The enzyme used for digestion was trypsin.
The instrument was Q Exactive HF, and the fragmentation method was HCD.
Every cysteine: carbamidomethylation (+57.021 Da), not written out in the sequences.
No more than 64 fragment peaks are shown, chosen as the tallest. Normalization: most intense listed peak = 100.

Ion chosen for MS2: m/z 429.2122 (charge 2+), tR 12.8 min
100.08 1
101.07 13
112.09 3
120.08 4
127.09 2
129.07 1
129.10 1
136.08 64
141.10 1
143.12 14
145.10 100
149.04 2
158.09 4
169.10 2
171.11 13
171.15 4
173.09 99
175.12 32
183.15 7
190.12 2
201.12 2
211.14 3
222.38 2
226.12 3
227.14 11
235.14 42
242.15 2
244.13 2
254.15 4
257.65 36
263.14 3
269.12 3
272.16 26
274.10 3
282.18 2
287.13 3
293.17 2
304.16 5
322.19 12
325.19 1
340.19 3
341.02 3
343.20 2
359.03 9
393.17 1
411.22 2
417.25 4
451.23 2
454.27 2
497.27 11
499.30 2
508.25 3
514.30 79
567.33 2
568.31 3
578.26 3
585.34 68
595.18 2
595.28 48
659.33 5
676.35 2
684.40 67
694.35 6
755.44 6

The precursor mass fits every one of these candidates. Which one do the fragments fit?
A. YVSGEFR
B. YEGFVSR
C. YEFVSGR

Candidate A. Matched b and y ions: 7 for A, 2 for B and 2 for C.

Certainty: 99%
Peak labels: {"immonium Y": 136.08, "y5+": 595.28, "a2+": 235.14, "y1+": 175.12, "y2+": 322.19, "y6+": 694.35, "immonium F": 120.08, "y1-NH3+": 158.09, "internal VSG-H2O": 226.12, "immonium R-NH3": 112.09, "b2+": 263.14, "internal SGE": 274.10, "y5-NH3+": 578.26, "y4+": 508.25, "internal VSG": 244.13, "y6-H2O+": 676.35, "y3+": 451.23}